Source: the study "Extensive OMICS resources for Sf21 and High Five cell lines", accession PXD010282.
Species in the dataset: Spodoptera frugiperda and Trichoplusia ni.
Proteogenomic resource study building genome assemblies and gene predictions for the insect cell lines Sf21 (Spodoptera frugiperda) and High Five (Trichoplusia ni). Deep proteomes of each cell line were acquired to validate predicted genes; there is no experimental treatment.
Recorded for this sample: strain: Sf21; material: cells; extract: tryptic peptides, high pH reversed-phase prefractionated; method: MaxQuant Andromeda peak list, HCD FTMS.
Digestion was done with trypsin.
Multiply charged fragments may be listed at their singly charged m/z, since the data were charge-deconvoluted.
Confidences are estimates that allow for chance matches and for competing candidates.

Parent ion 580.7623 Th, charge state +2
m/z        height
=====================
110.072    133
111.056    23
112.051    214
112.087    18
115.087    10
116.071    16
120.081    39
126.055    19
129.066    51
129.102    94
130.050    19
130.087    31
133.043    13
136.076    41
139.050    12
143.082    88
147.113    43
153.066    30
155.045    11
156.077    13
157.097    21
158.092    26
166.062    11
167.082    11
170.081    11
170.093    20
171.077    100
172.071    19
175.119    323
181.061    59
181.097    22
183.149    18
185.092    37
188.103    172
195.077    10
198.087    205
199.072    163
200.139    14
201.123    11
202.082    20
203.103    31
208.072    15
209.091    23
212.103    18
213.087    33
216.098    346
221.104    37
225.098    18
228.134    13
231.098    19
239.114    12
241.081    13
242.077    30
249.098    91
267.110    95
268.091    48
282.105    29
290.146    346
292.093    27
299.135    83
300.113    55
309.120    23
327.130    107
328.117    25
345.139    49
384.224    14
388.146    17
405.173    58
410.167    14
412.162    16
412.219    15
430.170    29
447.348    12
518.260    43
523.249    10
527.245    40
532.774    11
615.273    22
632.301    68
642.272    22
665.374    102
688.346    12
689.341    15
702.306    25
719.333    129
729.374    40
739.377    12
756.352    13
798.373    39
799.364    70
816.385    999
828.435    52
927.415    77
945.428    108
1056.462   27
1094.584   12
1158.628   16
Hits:
- NTEPSNLDDR [0.99]
Formula: C45H73N15O21; Precursor error: -0.4 ppm; Bond coverage: 8 of 9
Annotated peaks: 112.087 [immonium R-NH3]; 157.097 [internal-PS-CO]; 158.092 [y1-NH3]; 167.082 [internal-PS-H2O]; 175.119 [y1]; 185.092 [internal-PS]; 188.103 [a2]; 198.087 [b2-H2O]; 199.072 [b2-NH3]; 200.139 [internal-NL-CO]; 202.082 [internal-SN]; 203.103 [internal-TE-CO]; 213.087 [internal-TE-H2O]; 216.098 [b2]; 228.134 [internal-NL]; 231.098 [internal-TE]; 290.146 [y2]; 299.135 [internal-PSN]; 327.130 [b3-H2O]; 328.117 [b3-NH3]; 345.139 [b3]; 388.146 [y3-NH3]; 405.173 [y3]; 412.219 [internal-PSNL]; 518.260 [y4]; 527.245 [internal-PSNLD]; 615.273 [y5-NH3]; 632.301 [y5]; 642.272 [internal-PSNLDD]; 702.306 [y6-NH3]; 719.333 [y6]; 756.352 [b7]; 798.373 [y7-H2O]; 799.364 [y7-NH3]; 816.385 [y7]; 927.415 [y8-H2O]; 945.428 [y8]